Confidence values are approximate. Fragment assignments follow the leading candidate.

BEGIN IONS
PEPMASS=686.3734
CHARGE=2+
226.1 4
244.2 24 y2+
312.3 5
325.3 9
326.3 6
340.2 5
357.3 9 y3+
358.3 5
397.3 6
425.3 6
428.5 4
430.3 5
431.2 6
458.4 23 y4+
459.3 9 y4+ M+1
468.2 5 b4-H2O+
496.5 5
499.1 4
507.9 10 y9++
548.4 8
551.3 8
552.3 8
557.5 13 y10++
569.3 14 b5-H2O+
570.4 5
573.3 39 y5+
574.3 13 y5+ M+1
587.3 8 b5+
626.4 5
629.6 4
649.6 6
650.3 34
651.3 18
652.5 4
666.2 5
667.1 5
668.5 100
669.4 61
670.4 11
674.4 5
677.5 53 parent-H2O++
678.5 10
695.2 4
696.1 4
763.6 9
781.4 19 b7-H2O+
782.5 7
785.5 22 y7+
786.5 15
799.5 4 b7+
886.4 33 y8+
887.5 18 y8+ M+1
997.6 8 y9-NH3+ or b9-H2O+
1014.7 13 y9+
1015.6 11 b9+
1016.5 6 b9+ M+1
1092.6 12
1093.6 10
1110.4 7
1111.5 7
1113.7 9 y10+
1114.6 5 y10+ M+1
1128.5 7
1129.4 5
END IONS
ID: EEVQTVIDTLPK, almost certain, 99%
PTMs: none | Formula: C60H102N14O22 | Matched intensity: 45% | Cleavages seen: 8 of 11 | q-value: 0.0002 | Observed mass: 1370.732 Da

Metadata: Species listed for the study: Bathymodiolus thermophilus and Bathymodiolus azoricus. The sample: material: gill tissue. Proteins were proteolysed with trypsin. Fragments were measured at unit resolution, so match them within 0.5 m/z.